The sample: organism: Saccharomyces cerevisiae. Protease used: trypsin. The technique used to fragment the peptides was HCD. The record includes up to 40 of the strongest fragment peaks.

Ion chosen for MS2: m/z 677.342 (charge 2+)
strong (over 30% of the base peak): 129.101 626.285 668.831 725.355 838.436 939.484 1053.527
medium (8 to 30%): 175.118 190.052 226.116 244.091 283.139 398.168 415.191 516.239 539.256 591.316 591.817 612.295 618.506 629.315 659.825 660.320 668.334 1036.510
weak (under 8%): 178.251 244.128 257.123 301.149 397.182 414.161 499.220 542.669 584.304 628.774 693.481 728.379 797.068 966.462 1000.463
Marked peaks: 175.118 = y1, 539.256 = y4, 626.285 = y5, 725.355 = y6, 838.436 = y7, 939.484 = y8, 1053.527 = y9, 591.316 = y10++, 301.149 = b3, 415.191 = b4, 516.239 = b5, 629.315 = b6, 1036.510 = y9-NH3, 283.139 = b3-H2O, 397.182 = b4-H2O, 398.168 = b4-NH3, 612.295 = b6-NH3, 668.334 = precursor-H2O++, 668.831 = precursor-NH3++, 244.128 = internal DK, 591.817 = y10++ 13C
Best match: GDKNTIVSSYNR (0.99)
Modifications: none | Calculated mass: 1352.6684 Da | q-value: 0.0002 | Order not shown by the fragments: G1-D2, S9-N11